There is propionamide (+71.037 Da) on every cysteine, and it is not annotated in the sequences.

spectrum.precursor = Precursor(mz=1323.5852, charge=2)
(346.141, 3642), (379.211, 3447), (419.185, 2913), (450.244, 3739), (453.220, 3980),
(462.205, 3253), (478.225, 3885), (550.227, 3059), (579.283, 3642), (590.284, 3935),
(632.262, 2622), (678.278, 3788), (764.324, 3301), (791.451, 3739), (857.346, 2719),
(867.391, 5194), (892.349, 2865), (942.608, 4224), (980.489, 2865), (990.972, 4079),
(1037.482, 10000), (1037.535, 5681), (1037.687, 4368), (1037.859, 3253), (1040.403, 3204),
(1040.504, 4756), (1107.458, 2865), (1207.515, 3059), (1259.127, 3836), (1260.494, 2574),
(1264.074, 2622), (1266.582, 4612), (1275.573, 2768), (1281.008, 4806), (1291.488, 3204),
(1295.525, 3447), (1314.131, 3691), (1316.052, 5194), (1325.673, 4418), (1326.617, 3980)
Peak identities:
- 346.141: b3-H2O
- 379.211: y3
- 450.244: y4
- 579.283: y5
- 678.278: b6
- 867.391: y7
- 892.349: b8-H2O
- 1037.482: y9
Matches:
1. ESFEGQMTEDNIEVGICNEAGFR, probability 90%
Molecular formula: C110H168N30O42S2
Calculated mass: 2645.1374 Da
Mass error: +7.0 ppm
Intensity explained: 24%
Residues whose order the peaks leave open: E1-Q6, M7-V14, G15-I16, C17-N18, G21-R23

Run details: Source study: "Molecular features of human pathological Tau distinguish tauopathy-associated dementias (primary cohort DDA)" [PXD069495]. The sample was obtained from Homo sapiens. The sample: material: cerebral cortex; clinical group: chronic traumatic encephalopathy; extract: sarkosyl-insoluble fraction. Protease used: trypsin. These spectra were measured on timsTOF Pro.